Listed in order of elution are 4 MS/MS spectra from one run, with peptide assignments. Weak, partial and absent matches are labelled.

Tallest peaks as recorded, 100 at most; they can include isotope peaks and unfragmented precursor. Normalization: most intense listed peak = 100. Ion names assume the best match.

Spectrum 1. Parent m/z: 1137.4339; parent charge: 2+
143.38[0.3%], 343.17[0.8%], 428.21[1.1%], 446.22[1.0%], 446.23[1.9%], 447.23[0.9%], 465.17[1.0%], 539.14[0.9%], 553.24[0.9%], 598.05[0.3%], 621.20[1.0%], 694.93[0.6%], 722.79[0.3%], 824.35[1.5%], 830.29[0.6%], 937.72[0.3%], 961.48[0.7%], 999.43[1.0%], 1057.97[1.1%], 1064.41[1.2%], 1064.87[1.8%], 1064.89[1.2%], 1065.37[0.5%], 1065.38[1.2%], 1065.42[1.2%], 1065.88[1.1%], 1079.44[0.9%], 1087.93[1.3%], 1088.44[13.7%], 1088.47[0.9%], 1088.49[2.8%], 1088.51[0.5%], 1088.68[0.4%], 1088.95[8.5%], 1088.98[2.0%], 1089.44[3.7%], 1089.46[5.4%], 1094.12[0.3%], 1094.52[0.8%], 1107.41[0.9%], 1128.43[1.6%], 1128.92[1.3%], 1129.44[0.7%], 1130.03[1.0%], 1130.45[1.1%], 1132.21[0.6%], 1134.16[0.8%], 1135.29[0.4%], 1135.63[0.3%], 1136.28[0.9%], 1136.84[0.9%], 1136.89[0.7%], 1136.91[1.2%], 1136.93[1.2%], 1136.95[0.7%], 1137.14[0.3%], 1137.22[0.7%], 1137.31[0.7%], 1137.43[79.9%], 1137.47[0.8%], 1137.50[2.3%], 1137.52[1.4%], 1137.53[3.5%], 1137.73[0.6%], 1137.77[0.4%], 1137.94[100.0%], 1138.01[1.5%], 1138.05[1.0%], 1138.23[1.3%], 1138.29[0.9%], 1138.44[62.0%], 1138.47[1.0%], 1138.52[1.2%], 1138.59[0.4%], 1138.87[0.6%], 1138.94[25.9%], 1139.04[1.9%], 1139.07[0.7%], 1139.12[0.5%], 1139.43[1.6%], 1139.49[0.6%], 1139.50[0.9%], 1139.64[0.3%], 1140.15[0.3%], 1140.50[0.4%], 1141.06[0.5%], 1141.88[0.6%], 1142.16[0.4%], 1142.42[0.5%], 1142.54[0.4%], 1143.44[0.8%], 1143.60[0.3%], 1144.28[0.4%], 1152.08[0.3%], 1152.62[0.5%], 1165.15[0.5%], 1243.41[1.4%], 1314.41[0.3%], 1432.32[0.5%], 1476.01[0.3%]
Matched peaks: 446.23: y4, 621.20: b5, 428.21: y4-H2O, 1088.44: prec-H3PO4++, 1128.43: prec-H2O++, 1137.43: prec++, 447.23: y4 iso1
What it could be:
1. (pyro)-QRGS(ph)ETGSETHES(ph)DLAPSDK	30%
2. (pyro)-QRGS(ph)ETGSET(ph)HESDLAPSDK	10%
These differ only in where the modification sits.

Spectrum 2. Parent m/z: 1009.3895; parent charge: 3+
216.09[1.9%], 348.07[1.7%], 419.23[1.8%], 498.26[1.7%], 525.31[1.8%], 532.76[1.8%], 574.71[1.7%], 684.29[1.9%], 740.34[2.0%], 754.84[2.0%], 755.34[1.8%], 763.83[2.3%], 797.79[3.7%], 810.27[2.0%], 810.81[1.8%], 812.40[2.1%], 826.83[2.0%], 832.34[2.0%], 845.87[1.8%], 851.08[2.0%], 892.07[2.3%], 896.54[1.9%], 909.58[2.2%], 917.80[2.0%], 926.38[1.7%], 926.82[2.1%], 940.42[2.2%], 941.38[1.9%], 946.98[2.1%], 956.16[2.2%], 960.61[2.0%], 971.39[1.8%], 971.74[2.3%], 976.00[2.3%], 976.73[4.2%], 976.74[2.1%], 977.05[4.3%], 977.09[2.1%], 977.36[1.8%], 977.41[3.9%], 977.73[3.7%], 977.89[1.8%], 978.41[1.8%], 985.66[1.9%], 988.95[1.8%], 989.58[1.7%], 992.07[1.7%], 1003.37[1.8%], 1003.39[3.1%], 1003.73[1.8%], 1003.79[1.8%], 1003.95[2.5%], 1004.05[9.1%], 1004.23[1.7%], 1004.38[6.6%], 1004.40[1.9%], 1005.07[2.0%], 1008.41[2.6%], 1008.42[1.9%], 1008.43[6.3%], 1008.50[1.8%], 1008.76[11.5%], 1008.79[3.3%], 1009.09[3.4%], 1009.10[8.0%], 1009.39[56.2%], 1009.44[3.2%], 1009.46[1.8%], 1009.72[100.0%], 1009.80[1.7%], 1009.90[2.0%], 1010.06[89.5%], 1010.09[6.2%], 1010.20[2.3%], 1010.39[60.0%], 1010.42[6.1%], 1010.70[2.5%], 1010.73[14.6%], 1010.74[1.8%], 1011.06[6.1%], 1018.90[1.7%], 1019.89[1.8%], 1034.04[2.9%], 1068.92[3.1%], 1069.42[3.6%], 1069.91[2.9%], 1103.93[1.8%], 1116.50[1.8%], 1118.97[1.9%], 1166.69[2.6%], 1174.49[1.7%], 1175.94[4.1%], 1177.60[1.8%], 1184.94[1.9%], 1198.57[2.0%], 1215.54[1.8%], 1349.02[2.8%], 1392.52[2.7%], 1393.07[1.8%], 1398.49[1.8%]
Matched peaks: 574.71: y9++, 1018.90: y17++, 1175.94: y20++ +NEA, 1068.92: b19++, 917.80: y15-NH3++, 941.38: y16-H3PO4++, 1349.02: b24-H3PO4++, 976.73: prec-H3PO4+++, 1003.39: prec-H2O+++, 1009.39: prec+++, 977.05: prec-H3PO4+++ iso1, 1003.73: prec-H2O+++ iso1, 1009.72: prec+++ iso1, 1010.06: prec+++ iso2, 1010.39: prec+++ iso3, 1069.42: b19++ iso1
What it could be:
1. ENTMAENEAGKEEQEGMEES(ph)PQS(ph)VGR	90%
Mass error: +3.7 ppm
Bond coverage: 4 of 25
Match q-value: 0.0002
Residues the ladder does not order: E1-E6, N7-A9, G10-M17, S20-R26

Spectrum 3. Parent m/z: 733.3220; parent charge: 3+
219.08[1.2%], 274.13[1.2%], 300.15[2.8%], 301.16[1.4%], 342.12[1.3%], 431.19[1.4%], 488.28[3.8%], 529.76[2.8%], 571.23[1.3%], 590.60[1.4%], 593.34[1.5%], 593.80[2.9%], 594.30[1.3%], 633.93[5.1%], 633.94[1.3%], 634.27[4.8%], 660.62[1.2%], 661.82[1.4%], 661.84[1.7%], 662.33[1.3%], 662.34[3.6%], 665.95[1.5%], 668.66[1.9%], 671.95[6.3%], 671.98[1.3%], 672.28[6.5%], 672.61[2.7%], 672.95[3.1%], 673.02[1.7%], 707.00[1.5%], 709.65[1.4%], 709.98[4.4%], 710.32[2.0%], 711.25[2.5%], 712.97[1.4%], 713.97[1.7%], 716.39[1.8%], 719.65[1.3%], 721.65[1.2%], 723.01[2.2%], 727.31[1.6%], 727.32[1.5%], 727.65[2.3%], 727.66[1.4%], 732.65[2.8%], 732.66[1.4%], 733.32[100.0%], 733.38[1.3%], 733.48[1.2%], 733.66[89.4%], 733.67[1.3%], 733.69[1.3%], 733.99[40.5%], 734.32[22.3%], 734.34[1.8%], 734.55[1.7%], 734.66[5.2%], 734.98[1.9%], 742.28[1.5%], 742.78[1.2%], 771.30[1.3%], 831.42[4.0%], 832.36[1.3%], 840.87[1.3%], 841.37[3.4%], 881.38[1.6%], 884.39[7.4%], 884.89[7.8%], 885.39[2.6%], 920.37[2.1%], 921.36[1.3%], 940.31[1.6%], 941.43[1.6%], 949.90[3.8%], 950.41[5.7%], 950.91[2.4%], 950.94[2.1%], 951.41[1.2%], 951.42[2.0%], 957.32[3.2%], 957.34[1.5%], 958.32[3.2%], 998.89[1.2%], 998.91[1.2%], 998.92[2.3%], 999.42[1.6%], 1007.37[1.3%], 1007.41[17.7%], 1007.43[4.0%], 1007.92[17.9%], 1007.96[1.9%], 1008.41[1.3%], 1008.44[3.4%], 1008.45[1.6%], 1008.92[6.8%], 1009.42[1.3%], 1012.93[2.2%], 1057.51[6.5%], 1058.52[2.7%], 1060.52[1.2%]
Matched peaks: 488.28: y4, 716.39: y6 +EV, 831.42: y7 +D, 1057.51: y9 +PE, 661.84: y11++ +HK, 840.87: y13++ +Y(ph)D, 884.39: y14++ +S, 949.90: y15++ +M, 1007.41: y16++ +D, 671.95: y16+++, 709.65: y17+++ +L, 300.15: b3 +ALD, 431.19: b4 +M, 571.23: b9++, 920.37: b15++, 832.36: y13-NH3++, 998.91: y16-NH3++, 727.31: prec-H2O+++, 733.32: prec+++, 662.33: y11++ iso1, 672.28: y16+++ iso1, 672.61: y16+++ iso2, 672.95: y16+++ iso3, 727.65: prec-H2O+++ iso1, 733.66: prec+++ iso1, 733.99: prec+++ iso2, 734.32: prec+++ iso3, 884.89: y14++ iso1, 885.39: y14++ iso2, 950.41: y15++ iso1, 950.91: y15++ iso2, 951.41: y15++ iso3, 1007.92: y16++ iso1, 1058.52: y9 iso1
What it could be:
1. ALDMSY(ph)DHKPEDEVELAR	99%
Mass error: +2.0 ppm
Bond coverage: 11 of 17
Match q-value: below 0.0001
Residues the ladder does not order: Y6-D7, H8-K9, P10-E11, E13-V14, L16-R18

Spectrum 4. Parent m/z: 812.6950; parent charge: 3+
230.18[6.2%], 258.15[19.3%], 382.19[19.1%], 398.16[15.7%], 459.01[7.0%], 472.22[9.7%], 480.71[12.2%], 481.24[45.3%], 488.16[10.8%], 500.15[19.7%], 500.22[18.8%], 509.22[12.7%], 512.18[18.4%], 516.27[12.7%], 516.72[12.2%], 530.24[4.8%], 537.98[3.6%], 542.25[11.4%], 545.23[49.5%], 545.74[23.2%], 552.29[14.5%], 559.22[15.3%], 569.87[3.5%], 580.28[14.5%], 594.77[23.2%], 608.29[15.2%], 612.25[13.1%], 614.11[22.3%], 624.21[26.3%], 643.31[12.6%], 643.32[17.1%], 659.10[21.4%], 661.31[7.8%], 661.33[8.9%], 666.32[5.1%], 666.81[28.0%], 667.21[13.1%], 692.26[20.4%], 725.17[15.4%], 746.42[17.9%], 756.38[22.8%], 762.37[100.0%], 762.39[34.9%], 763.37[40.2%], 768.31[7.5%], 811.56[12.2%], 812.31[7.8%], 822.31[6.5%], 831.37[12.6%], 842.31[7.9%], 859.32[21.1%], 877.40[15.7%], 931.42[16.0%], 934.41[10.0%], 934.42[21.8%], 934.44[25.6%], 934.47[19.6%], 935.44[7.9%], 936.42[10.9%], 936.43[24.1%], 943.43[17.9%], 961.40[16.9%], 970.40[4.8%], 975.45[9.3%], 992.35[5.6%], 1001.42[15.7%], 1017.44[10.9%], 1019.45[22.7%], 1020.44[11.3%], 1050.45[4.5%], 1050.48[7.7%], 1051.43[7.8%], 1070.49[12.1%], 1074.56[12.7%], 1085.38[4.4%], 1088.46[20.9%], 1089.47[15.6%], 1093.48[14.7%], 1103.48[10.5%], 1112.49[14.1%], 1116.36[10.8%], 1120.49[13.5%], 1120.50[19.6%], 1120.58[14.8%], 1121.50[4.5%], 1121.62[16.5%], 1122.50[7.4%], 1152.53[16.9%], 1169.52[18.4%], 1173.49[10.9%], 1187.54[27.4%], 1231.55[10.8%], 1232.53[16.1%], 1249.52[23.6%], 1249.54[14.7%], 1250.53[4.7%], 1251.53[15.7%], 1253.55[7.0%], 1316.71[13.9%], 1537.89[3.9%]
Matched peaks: 762.37: y7, 877.40: y8 +D, 934.42: y9 +G, 1120.49: y11 +AD, 1249.54: y12 +E, 661.31: b8, 1017.44: b10 +IY(ph), 1088.46: b11 +A, 1187.54: b12 +V, 258.15: y2-H2O, 516.72: y10-NH3++, 1103.48: y11-NH3, 1231.55: y12-H2O, 542.25: b7-H2O, 643.31: b8-H2O, 756.38: b9-H2O, 1169.52: b12-H2O, 398.16: DPNA internal, 763.37: y7 iso1, 1121.50: y11 iso1, 1250.53: y12 iso1
What it could be:
1. GATGATTTIY(ph)AVEADGDPNAGFEK	90%
Mass error: +4.2 ppm
Bond coverage: 8 of 23
Residues the ladder does not order: G1-T8, I9-Y10, A14-D15, P18-K24

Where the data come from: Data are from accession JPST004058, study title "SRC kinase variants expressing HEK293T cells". The material is from Homo sapiens. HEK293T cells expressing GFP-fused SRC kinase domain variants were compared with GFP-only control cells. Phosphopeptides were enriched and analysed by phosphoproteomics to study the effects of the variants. Sample conditions: strain: HEK293T; material: cell lysate; extract: TiO2 phosphopeptide enrichment. Proteolytic enzyme: trypsin.